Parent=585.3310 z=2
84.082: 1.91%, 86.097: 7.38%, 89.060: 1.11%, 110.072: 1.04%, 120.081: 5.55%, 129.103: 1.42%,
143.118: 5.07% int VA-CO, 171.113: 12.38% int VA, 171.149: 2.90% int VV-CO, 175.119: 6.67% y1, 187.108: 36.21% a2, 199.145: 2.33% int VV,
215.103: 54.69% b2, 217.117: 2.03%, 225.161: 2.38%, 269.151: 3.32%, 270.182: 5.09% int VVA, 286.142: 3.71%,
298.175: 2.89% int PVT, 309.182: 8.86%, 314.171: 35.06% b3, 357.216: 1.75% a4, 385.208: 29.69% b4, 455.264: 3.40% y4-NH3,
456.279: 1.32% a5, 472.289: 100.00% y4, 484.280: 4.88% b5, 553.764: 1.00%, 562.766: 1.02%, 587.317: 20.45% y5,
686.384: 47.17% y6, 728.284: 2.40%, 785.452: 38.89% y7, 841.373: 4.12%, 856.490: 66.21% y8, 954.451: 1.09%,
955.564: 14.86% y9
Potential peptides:
* DVVAVVDPVTR 99%
Modifications: none
Formula: C51H88N14O17
Mass error: +1.9 ppm
Explained intensity: 91%
Bonds covered: 7 of 10
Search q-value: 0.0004
From protein: UDP-glucose:glycoprotein glucosyltransferase 1 (UGGT1, Q9NYU2)
Residues: 988-998
Stretches of unproven order: D1-V2, P8-T10

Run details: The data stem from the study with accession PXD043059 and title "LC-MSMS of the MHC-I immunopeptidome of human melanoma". The sample material stems from Homo sapiens. Sample details: extract: MHC class I immunoprecipitated peptides. Digestion protocol: none (no protease). Acquisition instrument: orbitrap.